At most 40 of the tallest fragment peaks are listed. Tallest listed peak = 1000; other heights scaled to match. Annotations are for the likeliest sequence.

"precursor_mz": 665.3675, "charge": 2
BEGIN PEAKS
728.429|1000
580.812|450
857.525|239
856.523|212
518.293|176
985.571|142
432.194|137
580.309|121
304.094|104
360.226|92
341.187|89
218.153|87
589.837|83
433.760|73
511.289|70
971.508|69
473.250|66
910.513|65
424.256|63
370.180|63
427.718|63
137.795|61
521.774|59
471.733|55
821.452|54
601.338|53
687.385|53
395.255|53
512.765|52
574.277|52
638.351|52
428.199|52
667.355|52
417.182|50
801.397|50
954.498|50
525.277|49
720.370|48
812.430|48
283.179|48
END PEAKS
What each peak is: 218.153 y2+, 304.094 internal C[Propionamide]E, 360.226 y4+, 417.182 internal LC[Propionamide]E, 432.194 internal C[Propionamide]EK, 511.289 internal PLASAA, 512.765 b10-NH3++, 518.293 y6+, 580.309 y11++, 728.429 y8+, 812.430 b7+, 856.523 y9+, 985.571 y10+
Shortlist:
* GLC[Propionamide]EKPLASAAAK | 0.99
Formula: C57H100N16O18S | Calculated monoisotopic mass: 1328.7122 Da | Explained intensity: 51% | Cleavages seen: 7 of 12 | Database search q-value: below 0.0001 | Measured neutral mass: 1328.720 Da | Order taken from the database: G1-L2, P6-L7, A8-S9, A12-K13

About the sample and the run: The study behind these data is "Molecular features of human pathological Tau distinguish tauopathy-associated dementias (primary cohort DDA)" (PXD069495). The sample is from Homo sapiens. Recorded for this sample: material: cerebral cortex; clinical group: Alzheimer disease; extract: sarkosyl-insoluble fraction. Proteolysis was carried out with trypsin. Instrument | timsTOF Pro.